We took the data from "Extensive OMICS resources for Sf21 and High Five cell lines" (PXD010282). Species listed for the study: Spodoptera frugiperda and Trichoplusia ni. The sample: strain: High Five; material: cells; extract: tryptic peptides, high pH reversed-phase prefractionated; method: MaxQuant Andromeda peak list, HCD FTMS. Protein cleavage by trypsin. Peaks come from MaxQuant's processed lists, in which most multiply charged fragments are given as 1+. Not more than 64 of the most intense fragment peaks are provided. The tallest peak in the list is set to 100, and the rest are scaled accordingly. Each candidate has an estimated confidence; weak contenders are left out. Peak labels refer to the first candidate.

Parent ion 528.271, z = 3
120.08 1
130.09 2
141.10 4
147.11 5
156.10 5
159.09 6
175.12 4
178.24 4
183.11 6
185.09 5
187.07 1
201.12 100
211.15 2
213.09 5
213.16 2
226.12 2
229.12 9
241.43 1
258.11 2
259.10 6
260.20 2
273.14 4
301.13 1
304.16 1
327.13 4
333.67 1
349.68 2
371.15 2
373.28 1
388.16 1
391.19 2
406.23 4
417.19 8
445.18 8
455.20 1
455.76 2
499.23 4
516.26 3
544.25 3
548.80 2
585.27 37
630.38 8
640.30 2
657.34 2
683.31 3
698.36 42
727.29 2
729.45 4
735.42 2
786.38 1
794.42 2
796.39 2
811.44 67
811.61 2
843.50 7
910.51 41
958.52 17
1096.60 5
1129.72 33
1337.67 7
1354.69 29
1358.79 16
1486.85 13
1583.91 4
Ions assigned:
* 175.12 = y1 +R
* 304.16 = y2 +E
* 391.19 = y3 +S
* 585.27 = y5 +GH
* 698.36 = y6 +L
* 349.68 = y6++
* 811.44 = y7 +I
* 406.23 = y7++
* 910.51 = y8 +V
* 455.76 = y8++
* 1096.60 = y9 +W
* 548.80 = y9++
* 1354.69 = y12 +GSN
* 229.12 = b2 +DI
* 794.42 = y7-NH3
* 1337.67 = y12-NH3
* 201.12 = a2
* 213.16 = internal-VI
* 259.10 = internal-GSN
* 273.14 = internal-NW-CO
* 301.13 = internal-NW
* 388.16 = internal-SNW
* 445.18 = internal-GSNW
* 159.09 = imm(W)
Peptide: DIGSNWVILGHSER (99%)
Mods: none
Elemental formula: C69H107N21O22
Calculated mass: 1581.7900 Da
Backbone bonds with an ion: 9 of 13
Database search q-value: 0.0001
Order not shown by the fragments: D1-I2, G3-N5, G10-H11